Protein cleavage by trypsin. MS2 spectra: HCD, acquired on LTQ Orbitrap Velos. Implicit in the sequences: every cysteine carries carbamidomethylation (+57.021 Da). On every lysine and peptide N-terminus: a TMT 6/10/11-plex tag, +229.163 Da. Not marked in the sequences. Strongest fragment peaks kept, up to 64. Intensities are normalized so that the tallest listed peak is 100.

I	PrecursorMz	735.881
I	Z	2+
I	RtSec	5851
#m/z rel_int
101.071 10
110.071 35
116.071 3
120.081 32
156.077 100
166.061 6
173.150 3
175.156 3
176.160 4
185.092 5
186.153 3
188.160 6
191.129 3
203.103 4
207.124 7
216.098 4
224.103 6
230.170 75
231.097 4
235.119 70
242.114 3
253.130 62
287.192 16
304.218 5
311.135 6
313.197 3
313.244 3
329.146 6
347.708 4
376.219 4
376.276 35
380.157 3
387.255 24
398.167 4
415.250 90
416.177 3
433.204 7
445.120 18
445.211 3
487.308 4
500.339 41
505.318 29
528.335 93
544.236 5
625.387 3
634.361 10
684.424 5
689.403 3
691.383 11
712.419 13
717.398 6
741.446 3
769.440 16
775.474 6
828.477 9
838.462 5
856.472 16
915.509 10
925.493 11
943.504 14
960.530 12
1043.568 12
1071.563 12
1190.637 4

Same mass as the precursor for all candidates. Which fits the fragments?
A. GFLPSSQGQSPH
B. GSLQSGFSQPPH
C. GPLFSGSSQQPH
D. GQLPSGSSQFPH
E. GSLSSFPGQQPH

D - GQLPSGSSQFPH. The b and y ion matches total 3 for A, 4 for B, 3 for C, 11 for D and 4 for E.

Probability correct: 0.99
Matched peaks: 101.071 = imm. Q, 110.071 = imm. H, 120.081 = imm. F, 156.077 = y1+, 185.092 = int(PS), 216.098 = int(SQ), 224.103 = int(PSG-H2O), 230.170 = whole tag, 235.119 = y2-H2O+, 242.114 = int(PSG), 253.130 = y2+, 287.192 = b1+, 329.146 = int(PSGS), 387.255 = a2+, 415.250 = b2+, 416.177 = int(PSGSS), 500.339 = a3+, 528.335 = b3+, 544.236 = int(PSGSSQ), 625.387 = b4+, 684.424 = a5+, 712.419 = b5+, 741.446 = a6+, 769.440 = b6+, 828.477 = a7+, 838.462 = b7-H2O+, 856.472 = b7+, 915.509 = a8+, 925.493 = b8-H2O+, 943.504 = b8+, 1043.568 = a9+, 1071.563 = b9+